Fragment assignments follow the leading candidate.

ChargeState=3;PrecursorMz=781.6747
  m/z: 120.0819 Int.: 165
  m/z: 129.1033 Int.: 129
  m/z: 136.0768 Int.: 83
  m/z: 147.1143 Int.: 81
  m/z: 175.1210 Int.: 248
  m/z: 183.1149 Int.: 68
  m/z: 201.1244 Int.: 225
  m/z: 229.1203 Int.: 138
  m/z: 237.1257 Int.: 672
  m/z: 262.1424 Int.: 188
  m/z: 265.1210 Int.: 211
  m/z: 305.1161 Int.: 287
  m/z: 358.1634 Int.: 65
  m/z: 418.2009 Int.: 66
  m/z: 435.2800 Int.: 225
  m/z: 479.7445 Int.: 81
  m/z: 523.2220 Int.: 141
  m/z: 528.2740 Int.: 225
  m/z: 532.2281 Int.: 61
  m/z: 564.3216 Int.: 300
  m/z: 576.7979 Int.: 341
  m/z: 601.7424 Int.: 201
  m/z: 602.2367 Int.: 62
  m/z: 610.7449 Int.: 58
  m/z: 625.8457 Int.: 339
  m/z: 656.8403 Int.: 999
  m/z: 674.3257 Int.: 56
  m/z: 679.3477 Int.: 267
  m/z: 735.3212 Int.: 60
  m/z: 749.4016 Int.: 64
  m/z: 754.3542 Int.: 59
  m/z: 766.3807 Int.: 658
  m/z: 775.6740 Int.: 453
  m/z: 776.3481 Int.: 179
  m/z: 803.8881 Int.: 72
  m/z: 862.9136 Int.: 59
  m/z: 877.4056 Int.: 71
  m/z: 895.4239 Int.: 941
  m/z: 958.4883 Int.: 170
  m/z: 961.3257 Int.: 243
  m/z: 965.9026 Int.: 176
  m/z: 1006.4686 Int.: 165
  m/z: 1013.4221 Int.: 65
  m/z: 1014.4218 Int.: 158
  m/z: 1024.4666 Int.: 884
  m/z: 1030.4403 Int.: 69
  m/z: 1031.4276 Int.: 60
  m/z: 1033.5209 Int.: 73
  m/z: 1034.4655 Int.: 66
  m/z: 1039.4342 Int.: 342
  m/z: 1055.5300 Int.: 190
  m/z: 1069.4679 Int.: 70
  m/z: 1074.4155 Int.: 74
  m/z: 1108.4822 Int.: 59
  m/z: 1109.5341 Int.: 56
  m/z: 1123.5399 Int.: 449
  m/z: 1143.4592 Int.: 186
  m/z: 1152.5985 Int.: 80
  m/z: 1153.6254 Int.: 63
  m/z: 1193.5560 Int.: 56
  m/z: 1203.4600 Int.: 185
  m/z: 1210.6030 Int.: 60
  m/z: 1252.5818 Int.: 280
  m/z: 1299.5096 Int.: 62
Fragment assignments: {"imm(F)": 120.0819, "y1+": 175.1210, "EV-CO internal": 201.1244, "EV internal": 229.1203, "EVE internal": 358.1634, "y3+": 435.2800, "y4+": 564.3216, "b11-H2O++": 601.7424, "b11-NH3++": 602.2367, "b11++": 610.7449, "y11-H2O++": 674.3257, "y5+": 679.3477, "y6+": 766.3807, "precursor-H2O+++": 775.6740, "y7-H2O+": 877.4056, "y7+": 895.4239, "b9-NH3+": 961.3257, "y8-H2O+": 1006.4686, "y8+": 1024.4666, "y18++": 1034.4655, "b10-NH3+": 1074.4155, "y9+": 1123.5399, "b11-NH3+": 1203.4600, "y10+": 1252.5818}
Sequence: QM[Oxidation]DDDKDGGIEVEESDEFIR (firm)
Mods: oxidation on M2
Mass error: +7.1 ppm
Species: Homo sapiens
Order not fixed by the main ion series: Q1-M2, D3-I10, F18-I19

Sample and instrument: Sample organism: Homo sapiens. Peptides were generated by digestion with trypsin. Fragment ions were generated by HCD.